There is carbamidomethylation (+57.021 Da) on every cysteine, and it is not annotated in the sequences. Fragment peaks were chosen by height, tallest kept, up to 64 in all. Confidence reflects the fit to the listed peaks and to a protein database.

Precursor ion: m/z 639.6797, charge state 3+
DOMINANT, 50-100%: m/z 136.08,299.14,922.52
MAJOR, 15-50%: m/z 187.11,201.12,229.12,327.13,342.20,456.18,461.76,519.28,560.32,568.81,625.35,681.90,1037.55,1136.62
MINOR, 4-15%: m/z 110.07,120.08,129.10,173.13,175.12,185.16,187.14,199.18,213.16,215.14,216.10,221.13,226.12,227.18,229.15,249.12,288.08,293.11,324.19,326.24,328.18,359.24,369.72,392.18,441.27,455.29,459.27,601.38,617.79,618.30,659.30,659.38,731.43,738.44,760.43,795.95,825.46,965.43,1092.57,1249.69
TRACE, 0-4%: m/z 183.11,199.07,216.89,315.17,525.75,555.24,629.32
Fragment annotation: 175.12 = y1+ +R, 359.24 = y3+ +AI, 601.38 = y4+ +K(+114.04), 738.44 = y5+ +H, 369.72 = y5++, 825.46 = y6+ +S, 922.52 = y7+ +P, 461.76 = y7++, 1037.55 = y8+ +D, 519.28 = y8++, 1136.62 = y9+ +V, 568.81 = y9++, 1249.69 = y10+ +L, 625.35 = y10++, 681.90 = y11++ +I, 731.43 = y12++ +V, 795.95 = y13++ +E, 327.13 = b2+ +YY, 456.18 = b3+ +E, 555.24 = b4+ +V, 299.14 = a2+, 185.16 = int(VI-CO), 199.18 = int(IL-CO), 201.12 = int(EV-CO), 213.16 = int(VI), 227.18 = int(IL), 229.12 = int(EV), 293.11 = int(YE), 324.19 = int(EVI-H2O), 326.24 = int(VIL), 328.18 = int(LVD), 342.20 = int(EVI), 392.18 = int(YEV), 441.27 = int(ILVD), 455.29 = int(EVIL), 110.07 = imm(H), 136.08 = imm(Y)
Putative peptide: YYEVILVDPSHK(+114.04)AIR - 99%
Modifications: a diglycine remnant of ubiquitin on K12
Theoretical neutral mass: 1916.0156 Da
Precursor error: +0.9 ppm
Explained intensity: 76%

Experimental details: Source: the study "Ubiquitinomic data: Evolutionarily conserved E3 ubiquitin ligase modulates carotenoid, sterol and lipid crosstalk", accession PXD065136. The origin of the sample is Phaffia rhodozyma. Experimental condition: strain: CBS 6938; material: cells; time: 12 h culture; extract: K-ε-GG ubiquitin remnant peptide enrichment. The proteins underwent trypsin digestion. MS instrument: Q Exactive HF-X | fragmentation: HCD.